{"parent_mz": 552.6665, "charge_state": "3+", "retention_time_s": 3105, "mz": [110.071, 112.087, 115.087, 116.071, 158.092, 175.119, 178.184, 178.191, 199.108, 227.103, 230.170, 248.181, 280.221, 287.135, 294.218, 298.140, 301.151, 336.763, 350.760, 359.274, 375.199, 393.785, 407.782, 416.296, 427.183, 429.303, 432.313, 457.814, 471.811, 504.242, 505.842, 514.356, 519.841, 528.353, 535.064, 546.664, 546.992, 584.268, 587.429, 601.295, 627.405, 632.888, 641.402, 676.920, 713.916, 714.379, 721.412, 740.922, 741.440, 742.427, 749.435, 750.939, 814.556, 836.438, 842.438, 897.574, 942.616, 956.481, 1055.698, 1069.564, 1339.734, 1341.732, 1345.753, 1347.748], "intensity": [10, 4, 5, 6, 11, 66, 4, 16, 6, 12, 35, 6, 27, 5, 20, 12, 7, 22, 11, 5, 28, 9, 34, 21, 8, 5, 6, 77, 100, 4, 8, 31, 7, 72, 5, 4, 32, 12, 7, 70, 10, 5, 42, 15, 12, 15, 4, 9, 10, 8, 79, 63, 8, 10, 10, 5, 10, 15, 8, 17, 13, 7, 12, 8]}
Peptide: (+229.16)-K(+229.16)INQLPEAER (99%)
PTMs: a TMT 6/10/11-plex tag on the N-terminus and a TMT 6/10/11-plex tag on K1
Share of listed intensity explained: 59%
Bond coverage: 9 of 9
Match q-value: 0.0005
Protein: Transmembrane protein 126A (TMEM126A, Q9H061)
Species: Homo sapiens
Observed mass: 1654.978 Da
Marked peaks:
471.811: b4^2+
528.353: b5^2+
601.295: y5
175.119: y1
641.402: b7^2+
230.170: intact tag
407.782: b3^2+
546.992: parent-17^3+
375.199: y3
294.218: b1^2+
1069.564: y9
956.481: y8
714.379: y6
676.920: b8^2+
227.103: internal PE
584.268: y5-17
298.140: internal PEA
158.092: y1-17
350.760: b2^2+
741.440: b9^2+
942.616: b4
842.438: y7
1055.698: b5
427.183: internal PEAE
814.556: b3
587.429: b1
301.151: y5^2+
519.841: b5-17^2+
199.108: internal PE-28
287.135: y2-17
632.888: b7-17^2+
504.242: y4
112.087: immonium R-17
546.664: parent-18^3+

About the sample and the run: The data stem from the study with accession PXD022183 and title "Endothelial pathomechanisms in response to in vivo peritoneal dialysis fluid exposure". Species: Homo sapiens. Proteins were proteolysed with trypsin. Instrument: Q Exactive (fragmentation by HCD).